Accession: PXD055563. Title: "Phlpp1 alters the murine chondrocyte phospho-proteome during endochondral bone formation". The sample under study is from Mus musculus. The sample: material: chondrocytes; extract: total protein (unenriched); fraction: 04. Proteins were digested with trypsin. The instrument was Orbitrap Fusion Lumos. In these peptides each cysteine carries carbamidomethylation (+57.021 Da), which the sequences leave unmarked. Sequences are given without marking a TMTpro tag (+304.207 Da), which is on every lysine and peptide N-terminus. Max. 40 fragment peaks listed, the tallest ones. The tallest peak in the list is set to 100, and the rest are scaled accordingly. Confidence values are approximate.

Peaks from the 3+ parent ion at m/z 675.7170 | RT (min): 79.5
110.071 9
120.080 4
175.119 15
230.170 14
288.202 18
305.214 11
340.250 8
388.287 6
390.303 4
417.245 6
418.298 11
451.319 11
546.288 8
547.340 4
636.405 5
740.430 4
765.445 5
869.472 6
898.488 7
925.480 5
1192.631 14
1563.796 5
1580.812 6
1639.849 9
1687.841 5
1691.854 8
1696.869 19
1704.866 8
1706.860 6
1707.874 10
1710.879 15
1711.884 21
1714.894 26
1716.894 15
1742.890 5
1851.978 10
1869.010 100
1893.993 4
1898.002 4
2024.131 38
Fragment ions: 175.119: y(1), 288.202: y(2), 417.245: y(3), 546.288: y(4), 418.298: b(1), 547.340: b(2), 740.430: b(7)++, 869.472: b(9)++, 390.303: a(1), 305.214: whole tag
Likeliest peptide: LEELEKEEELR 0.99
Formula: C76[13C]14H151N17[15N]4O30 | Calculated monoisotopic mass: 2024.1287 Da | Explained intensity: 18% | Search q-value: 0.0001 | Protein match: GTP-binding protein 4 (Gtpbp4, Q99ME9) | Protein positions: 450-460 | Species: Mus musculus | Measured neutral mass: 2024.129 Da | Order not shown by the fragments: E3-E7